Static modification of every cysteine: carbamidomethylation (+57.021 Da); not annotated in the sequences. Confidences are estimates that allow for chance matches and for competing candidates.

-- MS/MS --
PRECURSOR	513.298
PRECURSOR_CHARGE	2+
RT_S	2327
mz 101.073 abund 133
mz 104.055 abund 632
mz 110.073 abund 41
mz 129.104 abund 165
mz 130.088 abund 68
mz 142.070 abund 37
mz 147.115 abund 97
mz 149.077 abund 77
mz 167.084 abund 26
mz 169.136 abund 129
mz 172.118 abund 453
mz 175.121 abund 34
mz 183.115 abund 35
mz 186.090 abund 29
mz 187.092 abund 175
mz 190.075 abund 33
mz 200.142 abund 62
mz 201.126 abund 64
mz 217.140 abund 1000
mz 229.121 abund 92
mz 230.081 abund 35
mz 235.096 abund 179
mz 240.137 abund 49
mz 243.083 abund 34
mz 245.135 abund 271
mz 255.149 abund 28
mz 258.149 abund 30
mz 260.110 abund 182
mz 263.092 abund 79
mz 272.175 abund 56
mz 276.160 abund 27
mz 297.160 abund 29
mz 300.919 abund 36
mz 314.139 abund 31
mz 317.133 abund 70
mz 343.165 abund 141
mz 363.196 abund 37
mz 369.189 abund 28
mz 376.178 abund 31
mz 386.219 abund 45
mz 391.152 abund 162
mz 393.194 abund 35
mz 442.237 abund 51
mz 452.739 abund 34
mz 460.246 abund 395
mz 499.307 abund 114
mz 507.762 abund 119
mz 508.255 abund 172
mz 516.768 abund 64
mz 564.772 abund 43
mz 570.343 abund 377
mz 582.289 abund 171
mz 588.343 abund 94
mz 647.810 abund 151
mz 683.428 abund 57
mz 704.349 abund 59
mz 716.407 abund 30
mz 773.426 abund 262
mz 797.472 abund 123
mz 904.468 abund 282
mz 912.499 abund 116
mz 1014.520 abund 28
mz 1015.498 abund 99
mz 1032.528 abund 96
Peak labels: y(1) +R = 175.12, y(2) +P = 272.18, y(3) +N = 386.22, y(4) +L = 499.31, y(5) +A = 570.34, y(6) +I = 683.43, y(7) +N = 797.47, y(8) +D = 912.50, b(2) +ID = 229.12, b(3) +N = 343.17, y(2)-NH3 = 255.15, y(3)-NH3 = 369.19, a(2) = 201.13
Best hit: IDNIALNPR
Confidence: firm, 99%
Modifications: none | Formula: C44H76N14O14 | Calculated mass: 1024.5665 Da | Bonds covered: 8 of 8 | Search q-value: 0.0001 | Measured neutral mass: 1024.581 Da | Residues the ladder does not order: none
Another precursor seems to contribute: MLMMQMGQKPSEK (3+, m/z 513.59): y(1) = 147.12, b(2) = 245.14, y(2) = 276.16, b(3) = 376.18, y(4) = 460.25, y(5) = 588.34, y(6) = 716.41, y(7) = 773.43, y(8) = 904.47, y(9) = 1032.53

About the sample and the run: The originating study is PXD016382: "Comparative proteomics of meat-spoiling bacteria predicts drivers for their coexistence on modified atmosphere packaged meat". Conditions of this sample: material: bacterial cells; medium: meat simulation medium; time: exponential growth phase. Peptides were generated by digestion with trypsin. The fragmentation method was HCD, and the measurements were made on Q Exactive HF-X.